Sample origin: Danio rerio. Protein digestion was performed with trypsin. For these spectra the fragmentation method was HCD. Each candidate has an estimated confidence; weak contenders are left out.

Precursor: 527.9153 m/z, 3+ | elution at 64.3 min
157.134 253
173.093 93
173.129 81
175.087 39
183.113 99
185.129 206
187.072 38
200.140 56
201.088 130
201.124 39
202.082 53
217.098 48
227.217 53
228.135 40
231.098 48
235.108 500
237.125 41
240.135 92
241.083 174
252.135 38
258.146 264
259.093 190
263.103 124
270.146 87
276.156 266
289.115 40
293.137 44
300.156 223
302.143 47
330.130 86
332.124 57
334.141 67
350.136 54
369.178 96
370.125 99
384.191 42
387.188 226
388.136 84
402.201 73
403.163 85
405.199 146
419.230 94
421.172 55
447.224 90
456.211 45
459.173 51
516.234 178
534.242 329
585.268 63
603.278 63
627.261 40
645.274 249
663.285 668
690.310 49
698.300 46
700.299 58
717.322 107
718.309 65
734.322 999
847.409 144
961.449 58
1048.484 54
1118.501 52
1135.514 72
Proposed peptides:
1) LADFSSNLAEEEEK: 50%
2) IADFSSNLAEEEEK: 50%
Measured neutral mass: 1580.724 Da
Peak annotations (top candidate):
mz,ion
276.156,y2
405.199,y3
534.242,y4
663.285,y5
734.322,y6
847.409,y7
961.449,y8
1135.514,y10
185.129,b2
300.156,b3
447.224,b4
258.146,y2-H2O
387.188,y3-H2O
516.234,y4-H2O
645.274,y5-H2O
690.310,y12-H2O^2
603.278,b6-H2O
717.322,b7-H2O
718.309,b7-NH3
157.134,a2
419.230,a4
173.093,AE-CO internal
187.072,AD internal
200.140,NL-CO internal
201.088,AE internal
202.082,SN internal
217.098,FS-H2O internal
228.135,NL internal
231.098,EE-CO internal
235.108,FS internal
241.083,EE-H2O internal
259.093,EE internal
263.103,DF internal
289.115,SSN internal
330.130,AEE internal
332.124,DFS-H2O internal
334.141,ADF internal
350.136,DFS internal
370.125,EEE-H2O internal
388.136,EEE internal
402.201,SSNL internal
421.172,ADFS internal
459.173,AEEE internal